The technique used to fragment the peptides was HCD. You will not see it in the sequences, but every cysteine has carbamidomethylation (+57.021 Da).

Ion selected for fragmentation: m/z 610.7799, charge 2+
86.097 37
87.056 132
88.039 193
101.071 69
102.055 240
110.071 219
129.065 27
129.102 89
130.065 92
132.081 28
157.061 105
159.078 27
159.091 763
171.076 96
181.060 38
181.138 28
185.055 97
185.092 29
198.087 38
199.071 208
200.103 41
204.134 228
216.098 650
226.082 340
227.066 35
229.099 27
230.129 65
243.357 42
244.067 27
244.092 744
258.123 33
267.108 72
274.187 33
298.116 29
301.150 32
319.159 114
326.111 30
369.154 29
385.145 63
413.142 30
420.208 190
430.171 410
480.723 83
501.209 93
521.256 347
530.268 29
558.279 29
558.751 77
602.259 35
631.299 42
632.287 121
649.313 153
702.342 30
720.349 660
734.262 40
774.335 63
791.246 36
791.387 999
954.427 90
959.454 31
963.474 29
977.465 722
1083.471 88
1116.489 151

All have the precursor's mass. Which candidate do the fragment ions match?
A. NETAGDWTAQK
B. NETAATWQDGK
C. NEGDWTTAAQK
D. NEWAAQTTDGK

Option D, NEWAAQTTDGK. Matched b and y ions by option: 2 for A, 5 for B, 2 for C and 11 for D.

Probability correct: 99%
Matched peaks:
| m/z | ion |
|---|---|
| 87.06 | a1 |
| 88.04 | imm(D) |
| 101.07 | imm(Q) |
| 102.06 | imm(E) |
| 129.10 | y1-H2O |
| 159.09 | imm(W) |
| 200.10 | internal AQ |
| 204.13 | y2 |
| 216.10 | a2 |
| 226.08 | b2-H2O |
| 227.07 | b2-NH3 |
| 230.13 | internal WA-CO |
| 244.09 | b2 |
| 258.12 | internal WA |
| 301.15 | y3-H2O |
| 319.16 | y3 |
| 413.14 | b3-NH3 |
| 420.21 | y4 |
| 430.17 | b3 |
| 480.72 | y9-NH3 2+ |
| 501.21 | b4 |
| 521.26 | y5 |
| 631.30 | y6-H2O |
| 632.29 | y6-NH3 |
| 649.31 | y6 |
| 702.34 | y7-H2O |
| 720.35 | y7 |
| 791.39 | y8 |
| 959.45 | y9-H2O |
| 977.47 | y9 |